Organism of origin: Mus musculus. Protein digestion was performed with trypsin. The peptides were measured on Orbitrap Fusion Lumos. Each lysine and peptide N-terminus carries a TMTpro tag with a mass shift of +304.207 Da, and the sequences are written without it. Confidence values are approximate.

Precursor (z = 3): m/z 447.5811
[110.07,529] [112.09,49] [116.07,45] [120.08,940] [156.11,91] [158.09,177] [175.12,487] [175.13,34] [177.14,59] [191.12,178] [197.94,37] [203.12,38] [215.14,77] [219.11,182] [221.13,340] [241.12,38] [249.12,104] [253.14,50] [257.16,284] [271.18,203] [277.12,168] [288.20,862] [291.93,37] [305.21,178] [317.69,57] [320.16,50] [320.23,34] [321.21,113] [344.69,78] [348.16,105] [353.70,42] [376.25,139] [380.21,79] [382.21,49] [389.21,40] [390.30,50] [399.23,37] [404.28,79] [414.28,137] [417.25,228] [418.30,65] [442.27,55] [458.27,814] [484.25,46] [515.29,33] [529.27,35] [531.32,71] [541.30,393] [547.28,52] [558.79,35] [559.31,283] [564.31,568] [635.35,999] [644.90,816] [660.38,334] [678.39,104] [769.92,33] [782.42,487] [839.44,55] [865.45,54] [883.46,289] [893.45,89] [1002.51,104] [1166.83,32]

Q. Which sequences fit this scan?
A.
  H[Oxidation]TFAFELR, probability 0.90

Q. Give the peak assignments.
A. y5 (635.35), immonium F (120.08), y2 (288.20), b1 (458.27), y4 (564.31), immonium H (110.07), y1 (175.12), y6 (782.42), b2-H2O (541.30), TF-CO internal (221.13), y7 (883.46), b2 (559.31), y3 (417.25), y2-NH3 (271.18), FA internal (219.11), FA-CO internal (191.12), cleaved tag (305.21), y1-NH3 (158.09), FE internal (277.12), AFE internal (348.16), TF internal (249.12), a3 (678.39), b4-H2O^2 (380.21), b3-H2O^2 (344.69), a2 (531.32), y7-H2O (865.45), y4-NH3 (547.28), TFA internal (320.16), immonium R-NH3 (112.09), b3^2 (353.70), b4^2 (389.21), y3-H2O (399.23)

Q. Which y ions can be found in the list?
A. y1, y2, y3, y4, y5, y6 and y7.

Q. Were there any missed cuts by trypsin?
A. No, none.

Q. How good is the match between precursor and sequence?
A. Theoretical m/z = 447.5809, thus error = +0.4 ppm.

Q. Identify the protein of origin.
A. Mast cell carboxypeptidase A (Cpa3, P15089), residues 373 to 380.